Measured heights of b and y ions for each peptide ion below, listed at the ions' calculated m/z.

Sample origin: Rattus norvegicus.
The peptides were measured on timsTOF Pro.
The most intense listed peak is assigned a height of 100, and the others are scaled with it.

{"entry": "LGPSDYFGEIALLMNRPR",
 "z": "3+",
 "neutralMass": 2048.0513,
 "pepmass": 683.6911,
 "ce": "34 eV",
 "ions": [[470.22, 30, "b5"], [542.33, 38, "y9^2"], [606.85, 54, "y10^2"], [635.36, 44, "y11^2"], [673.36, 21, "y5"], [708.89, 38, "y12^2"], [790.42, 41, "y13^2"], [847.94, 100, "y14^2"], [891.45, 21, "y15^2"], [899.52, 14, "y7"], [939.98, 30, "y16^2"], [968.49, 70, "y17^2"], [1269.71, 15, "y11"]]}

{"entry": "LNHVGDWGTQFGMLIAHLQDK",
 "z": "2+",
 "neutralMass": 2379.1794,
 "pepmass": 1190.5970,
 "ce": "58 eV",
 "ions": [[365.19, 61, "b3"], [390.20, 61, "y3"], [464.26, 76, "b4"], [503.28, 57, "y4"], [636.31, 77, "b6"], [640.34, 61, "y5"], [711.38, 88, "y6"], [822.39, 86, "b7"], [1272.68, 100, "y11"], [1556.73, 14, "b14"]]}

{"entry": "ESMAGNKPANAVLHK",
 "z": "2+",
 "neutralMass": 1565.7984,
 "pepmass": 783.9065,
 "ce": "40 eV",
 "ions": [[348.12, 64, "b3"], [397.26, 100, "y3"], [590.22, 65, "b6"], [681.40, 51, "y6"], [718.32, 21, "b7"], [849.49, 83, "y8"], [886.41, 57, "b9"], [1091.63, 37, "y10"], [1148.65, 44, "y11"], [1283.64, 52, "b13"]]}

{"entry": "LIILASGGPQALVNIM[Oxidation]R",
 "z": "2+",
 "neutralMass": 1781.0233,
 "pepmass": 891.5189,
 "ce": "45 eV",
 "ions": [[227.18, 55, "b2"], [340.26, 84, "b3"], [453.34, 100, "b4"], [524.38, 69, "b5"], [549.28, 31, "y4"], [648.35, 41, "y5"], [725.46, 43, "b8"], [761.43, 40, "y6"], [832.47, 26, "y7"], [950.57, 29, "b10"], [1021.60, 39, "b11"], [1057.58, 73, "y9"], [1114.60, 44, "y10"], [1171.63, 78, "y11"], [1258.66, 51, "y12"], [1329.69, 9, "y13"], [1442.78, 18, "y14"]]}

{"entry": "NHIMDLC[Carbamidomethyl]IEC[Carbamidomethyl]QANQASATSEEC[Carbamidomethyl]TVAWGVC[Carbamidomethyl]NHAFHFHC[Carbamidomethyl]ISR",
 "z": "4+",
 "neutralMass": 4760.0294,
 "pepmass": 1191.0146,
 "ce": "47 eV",
 "ions": [[365.19, 100, "b3"], [611.26, 26, "b5"], [643.77, 51, "b10^2"], [743.32, 47, "b12^2"], [793.35, 61, "y12^2"], [842.88, 75, "y13^2"], [871.39, 41, "y14^2"], [884.38, 24, "b7"], [899.89, 37, "b15^2"], [943.40, 43, "b16^2"], [978.92, 18, "b17^2"], [997.46, 18, "b8"], [999.95, 52, "y16^2"], [1029.45, 33, "b18^2"], [1049.49, 58, "y17^2"], [1126.50, 40, "b9"], [1417.60, 26, "b25^2"], [1438.63, 30, "y24^2"], [1517.66, 35, "y26^2"], [1599.67, 33, "b13"], [1638.71, 35, "y28^2"]]}

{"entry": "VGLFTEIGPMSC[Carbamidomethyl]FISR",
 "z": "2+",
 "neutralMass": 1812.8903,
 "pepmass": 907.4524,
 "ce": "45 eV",
 "ions": [[375.24, 55, "y3"], [518.30, 54, "b5"], [522.30, 33, "y4"], [647.34, 46, "b6"], [682.33, 51, "y5"], [760.42, 62, "b7"], [769.37, 100, "y6"], [817.45, 33, "b8"], [914.50, 46, "b9"], [997.46, 61, "y8"], [1054.48, 68, "y9"], [1167.56, 99, "y10"], [1296.61, 32, "y11"], [1397.66, 38, "y12"]]}

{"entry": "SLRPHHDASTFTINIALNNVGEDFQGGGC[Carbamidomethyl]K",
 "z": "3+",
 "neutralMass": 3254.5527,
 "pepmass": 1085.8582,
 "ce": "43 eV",
 "ions": [[364.16, 51, "y3"], [478.21, 46, "y5"], [675.83, 58, "b12^2"], [732.37, 35, "b13^2"], [753.33, 38, "y7"], [783.35, 53, "y15^2"], [789.39, 43, "b14^2"], [845.94, 65, "b15^2"], [868.36, 23, "y8"], [881.46, 100, "b16^2"], [914.46, 30, "b8"], [938.00, 43, "b17^2"], [995.02, 84, "b18^2"], [1052.04, 89, "b19^2"], [1054.43, 94, "y10"], [1130.09, 58, "b21^2"], [1153.49, 29, "y11"], [1194.61, 29, "b22^2"], [1267.54, 21, "y12"], [1381.58, 38, "y13"], [1389.68, 58, "b25^2"]]}

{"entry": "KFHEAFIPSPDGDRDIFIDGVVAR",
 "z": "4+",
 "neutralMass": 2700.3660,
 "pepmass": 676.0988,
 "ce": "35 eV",
 "ions": [[345.22, 29, "y3"], [437.23, 32, "b7^2"], [444.29, 45, "y4"], [485.76, 45, "b8^2"], [501.31, 36, "y5"], [529.28, 36, "b9^2"], [613.31, 34, "b5"], [616.34, 12, "y6"], [630.86, 34, "y11^2"], [716.88, 40, "y13^2"], [729.43, 5, "y7"], [760.38, 40, "b6"], [822.92, 99, "y15^2"], [866.44, 76, "y16^2"], [873.46, 64, "b7"], [876.49, 23, "y8"], [913.45, 48, "b16^2"], [914.96, 100, "y17^2"], [989.58, 37, "y9"], [1057.55, 20, "b9"]]}

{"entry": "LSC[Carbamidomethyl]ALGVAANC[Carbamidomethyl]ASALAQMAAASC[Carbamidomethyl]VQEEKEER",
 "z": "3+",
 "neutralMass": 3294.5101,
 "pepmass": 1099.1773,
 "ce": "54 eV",
 "ions": [[201.12, 63, "b2"], [361.15, 68, "b3"], [432.19, 78, "b4"], [433.20, 86, "y3"], [545.28, 24, "b5"], [561.30, 38, "y4"], [602.30, 53, "b6"], [690.34, 77, "y5"], [701.37, 28, "b7"], [772.40, 76, "b8"], [819.37, 26, "y14^2"], [819.38, 64, "y6"], [843.44, 83, "b9"], [947.44, 56, "y7"], [975.46, 40, "y17^2"], [1010.97, 71, "y18^2"], [1227.05, 76, "y22^2"], [1262.56, 100, "y23^2"], [1298.08, 68, "y24^2"], [1347.62, 76, "y25^2"], [1364.61, 39, "y11"], [1376.13, 50, "y26^2"], [1435.65, 40, "y12"]]}

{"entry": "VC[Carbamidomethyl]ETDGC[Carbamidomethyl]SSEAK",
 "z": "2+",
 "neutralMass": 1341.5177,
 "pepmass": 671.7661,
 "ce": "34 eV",
 "ions": [[260.11, 23, "b2"], [389.15, 40, "b3"], [521.26, 40, "y5"], [605.22, 30, "b5"], [662.24, 17, "b6"], [681.29, 15, "y6"], [738.31, 100, "y7"], [853.34, 42, "y8"], [909.31, 20, "b8"], [954.38, 48, "y9"], [996.34, 32, "b9"], [1083.43, 66, "y10"], [1125.38, 15, "b10"], [1243.46, 33, "y11"]]}

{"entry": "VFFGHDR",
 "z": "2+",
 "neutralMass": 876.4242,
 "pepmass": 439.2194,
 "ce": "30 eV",
 "ions": [[290.15, 38, "y2"], [427.20, 36, "y3"], [484.23, 47, "y4"], [631.29, 100, "y5"], [778.36, 59, "y6"]]}